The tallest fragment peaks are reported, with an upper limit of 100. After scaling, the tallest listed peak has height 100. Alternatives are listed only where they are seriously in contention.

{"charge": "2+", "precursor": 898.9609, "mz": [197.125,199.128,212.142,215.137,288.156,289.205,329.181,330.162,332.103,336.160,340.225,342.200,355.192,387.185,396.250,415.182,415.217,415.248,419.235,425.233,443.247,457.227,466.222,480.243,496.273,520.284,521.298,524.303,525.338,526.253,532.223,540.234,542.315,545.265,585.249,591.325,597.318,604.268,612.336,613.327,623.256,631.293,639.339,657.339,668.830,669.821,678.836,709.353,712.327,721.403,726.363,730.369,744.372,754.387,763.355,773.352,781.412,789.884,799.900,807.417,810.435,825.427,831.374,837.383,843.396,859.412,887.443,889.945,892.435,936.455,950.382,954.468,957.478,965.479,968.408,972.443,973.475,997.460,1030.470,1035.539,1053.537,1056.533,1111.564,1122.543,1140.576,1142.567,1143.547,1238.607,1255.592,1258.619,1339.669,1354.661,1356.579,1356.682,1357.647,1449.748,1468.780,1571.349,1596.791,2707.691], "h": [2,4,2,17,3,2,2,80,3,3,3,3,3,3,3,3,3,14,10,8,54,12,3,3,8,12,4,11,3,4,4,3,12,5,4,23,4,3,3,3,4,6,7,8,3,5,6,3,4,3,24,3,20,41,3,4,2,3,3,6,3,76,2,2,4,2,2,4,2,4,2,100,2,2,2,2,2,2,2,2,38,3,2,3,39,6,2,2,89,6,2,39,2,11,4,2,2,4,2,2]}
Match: unknown
Precursor neutral mass: 1795.907 Da

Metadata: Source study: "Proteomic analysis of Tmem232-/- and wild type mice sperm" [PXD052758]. The sample comes from Mus musculus. The study asks how loss of the transmembrane protein TMEM232 causes immotile, malformed sperm and male infertility in mice. Sperm from caudal epididymides of three Tmem232 knockout and three wild-type adult mice were compared by TMT-labelled quantitative proteomics. Sample details: material: sperm from caudal epididymis; time: 8 weeks old; multiplexed genotypes: Tmem232 knockout and wild type. Proteolytic enzyme: trypsin. The instrument used was timsTOF Pro. Charge deconvolution was applied to those fragments whose charge was readable.